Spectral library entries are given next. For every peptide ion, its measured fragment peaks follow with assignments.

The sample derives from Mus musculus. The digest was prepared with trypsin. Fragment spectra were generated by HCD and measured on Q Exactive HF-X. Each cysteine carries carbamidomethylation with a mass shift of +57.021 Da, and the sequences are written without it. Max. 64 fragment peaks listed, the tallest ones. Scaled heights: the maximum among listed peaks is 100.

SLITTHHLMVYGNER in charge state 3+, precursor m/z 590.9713
102.056;12 "imm. E"|110.072;19 "imm. H"|120.081;10|129.102;30|136.076;73 "imm. Y"|147.113;16|173.094;9|173.129;100 "a2"|175.072;9|175.119;37 "y1"
185.056;17|187.144;22|201.123;41 "b2"|203.067;12|215.139;31|243.133;11|249.160;9|256.092;19|265.118;41|293.114;42
303.929;11|397.207;10|404.226;27|422.156;26|461.250;17|475.216;11|517.311;34|550.286;58|557.268;21|559.778;11 "y9^2"
563.332;9|569.787;10|572.281;28|573.273;21|580.284;11|581.279;17|582.273;11|628.305;18 "y10^2"|638.287;27 "y5"|642.359;28
645.369;36|651.327;17|652.318;13|666.395;10|670.353;60|678.837;13 "y11^2"|692.372;15|729.353;40 "y12^2"|737.355;21 "y6"|758.453;23
759.439;10|785.895;44 "y13^2"|807.399;28|868.399;26 "y7"|887.494;43|905.462;10|908.445;31|918.455;12|937.491;15|966.462;12
979.487;14|981.482;26 "y8"|1002.512;20|1118.544;22 "y9"
Confidence: firm

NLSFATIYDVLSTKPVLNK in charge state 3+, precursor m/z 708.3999
101.071;6|110.072;6|120.081;54 "imm. F"|129.103;8 "y1-H2O"|147.113;5 "y1"|155.118;9|175.119;11|183.113;15|199.181;5|200.140;100 "a2"
207.113;5 "internal SF-CO"|211.108;6 "b2-NH3"|228.135;46 "b2"|235.107;7 "internal SF"|261.156;9 "y2"|263.102;7|285.134;16|288.203;6|297.156;15 "b3-H2O"|303.917;6
306.144;4 "internal SFA"|315.167;8 "b3"|374.240;6 "y3"|389.184;9|398.219;4|407.194;7 "internal SFAT"|435.272;8|460.733;5|488.321;4|502.266;10
559.357;9|563.331;15|570.361;18 "y5"|595.308;5|609.334;8|679.315;4|681.326;29|688.893;10 "y12^2"|690.397;16|692.375;19
698.455;5 "y6"|723.873;10|737.872;12|745.436;5 "y13^2"|789.467;14|792.397;7|795.961;12 "y14^2"|799.506;5 "y7"|831.479;12 "y15^2"|839.442;11
864.439;5|886.537;18 "y8"|905.011;9 "y16^2"|908.448;5|920.460;9|948.529;25 "y17^2"|953.482;6|999.620;17 "y9"|1003.564;5|1010.521;8
1090.599;7|1098.712;4|1213.721;10 "y11"|1376.783;14 "y12"
Confidence: firm

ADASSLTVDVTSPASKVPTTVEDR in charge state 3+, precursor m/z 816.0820
101.071;12|129.103;24|141.066;10|143.118;17|147.113;20|159.076;21 "a2"|171.113;15|175.120;18 "y1"|187.071;39 "b2"|258.109;28 "b3"
278.153;33|290.145;8 "y2"|299.172;14|300.119;9|316.151;8 "internal TVD"|327.130;10 "b4-H2O"|345.141;12 "b4"|384.225;12 "internal PASK"|386.209;8|391.239;10
396.152;9|409.207;11 "y7^2"|414.161;13 "b5-H2O"|440.216;8|456.206;7|504.322;19|527.245;12 "b6-H2O"|545.255;10 "b6"|564.288;15|610.286;7
620.829;7|628.291;8 "b7-H2O"|650.350;21 "y12^2"|693.865;15 "y13^2"|721.891;8|722.381;17|730.892;19|738.002;7|744.390;17 "y14^2"|775.441;7
793.926;19 "y15^2"|806.944;9|807.439;16|851.437;57 "y16^2"|885.467;7|889.482;11|900.972;45 "y17^2"|916.474;15 "y8"|942.488;7 "y18-H2O^2"|951.498;100 "y18^2"
1008.038;31 "y19^2"|1017.576;12|1051.555;34 "y20^2"|1085.588;8|1086.578;8|1095.071;25 "y21^2"|1127.576;16|1130.604;11|1131.091;10|1132.604;19
1240.657;7|1299.694;22 "y12"|1332.722;11|1353.736;7
Confidence: firm